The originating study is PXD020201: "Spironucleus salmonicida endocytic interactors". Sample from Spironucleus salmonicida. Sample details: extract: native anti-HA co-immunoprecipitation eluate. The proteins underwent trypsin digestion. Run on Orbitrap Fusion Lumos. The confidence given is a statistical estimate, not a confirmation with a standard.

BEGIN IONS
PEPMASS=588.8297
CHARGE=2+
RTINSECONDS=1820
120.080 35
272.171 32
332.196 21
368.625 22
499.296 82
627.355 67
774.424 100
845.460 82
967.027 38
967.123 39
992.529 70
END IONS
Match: LAFAFQGAVPR (99%)
Molecular formula: C56H85N15O13; Monoisotopic mass: 1175.6451 Da; Precursor mass error: -0.2 ppm; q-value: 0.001; Neutral mass: 1175.645 Da; Stretches of unproven order: L1-A2, G7-V9, P10-R11
Annotated peaks: y7+ at 774.424, y5+ at 499.296, y8+ at 845.460, y9+ at 992.529, y6+ at 627.355, immonium F at 120.080, y2+ at 272.171, b3+ at 332.196